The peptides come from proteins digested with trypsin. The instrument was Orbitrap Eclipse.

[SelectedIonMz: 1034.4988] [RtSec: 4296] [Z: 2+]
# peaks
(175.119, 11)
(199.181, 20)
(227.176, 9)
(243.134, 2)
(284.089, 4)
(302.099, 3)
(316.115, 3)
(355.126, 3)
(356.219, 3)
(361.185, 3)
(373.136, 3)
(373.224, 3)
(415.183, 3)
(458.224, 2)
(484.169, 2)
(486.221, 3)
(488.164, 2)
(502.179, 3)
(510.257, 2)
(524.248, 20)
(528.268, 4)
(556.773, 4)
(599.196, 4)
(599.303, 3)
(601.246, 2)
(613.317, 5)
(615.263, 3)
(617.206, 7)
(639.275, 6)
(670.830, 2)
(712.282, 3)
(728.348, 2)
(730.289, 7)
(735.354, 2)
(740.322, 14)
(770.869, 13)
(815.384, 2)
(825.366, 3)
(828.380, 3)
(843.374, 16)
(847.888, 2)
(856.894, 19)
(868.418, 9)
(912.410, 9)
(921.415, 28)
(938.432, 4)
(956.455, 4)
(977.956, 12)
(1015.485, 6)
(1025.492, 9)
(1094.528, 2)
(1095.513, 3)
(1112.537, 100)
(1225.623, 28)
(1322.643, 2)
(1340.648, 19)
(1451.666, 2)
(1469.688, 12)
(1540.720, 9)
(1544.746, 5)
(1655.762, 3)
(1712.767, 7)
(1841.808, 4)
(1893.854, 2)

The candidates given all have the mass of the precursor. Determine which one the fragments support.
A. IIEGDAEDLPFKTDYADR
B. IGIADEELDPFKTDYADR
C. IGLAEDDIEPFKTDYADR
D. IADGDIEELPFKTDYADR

Candidate A. Count the b and y ions that match: 32 for A, 19 for B, 16 for C and 16 for D.

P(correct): 0.99
Peak annotations:
m/z 175.119: y1
m/z 361.185: y3
m/z 524.248: y4
m/z 639.275: y5
m/z 740.322: y6
m/z 868.418: y7
m/z 1015.485: y8
m/z 1112.537: y9
m/z 556.773: y9^2
m/z 1225.623: y10
m/z 613.317: y10^2
m/z 1340.648: y11
m/z 670.830: y11^2
m/z 1469.688: y12
m/z 735.354: y12^2
m/z 1540.720: y13
m/z 770.869: y13^2
m/z 1655.762: y14
m/z 828.380: y14^2
m/z 1712.767: y15
m/z 856.894: y15^2
m/z 1841.808: y16
m/z 921.415: y16^2
m/z 977.956: y17^2
m/z 227.176: b2
m/z 356.219: b3
m/z 528.268: b5
m/z 599.303: b6
m/z 728.348: b7
m/z 843.374: b8
m/z 956.455: b9
m/z 1544.746: b14
m/z 1094.528: y9-H2O
m/z 1095.513: y9-NH3
m/z 1322.643: y11-H2O
m/z 847.888: y15-H2O^2
m/z 912.410: y16-H2O^2
m/z 510.257: b5-H2O
m/z 825.366: b8-H2O
m/z 199.181: a2
m/z 815.384: a8
m/z 1025.492: precursor-H2O^2
m/z 243.134: internal IE
m/z 284.089: internal EGD-H2O
m/z 302.099: internal EGD
m/z 316.115: internal DAE
m/z 373.136: internal EGDA
m/z 373.224: internal PFK
m/z 415.183: internal IEGD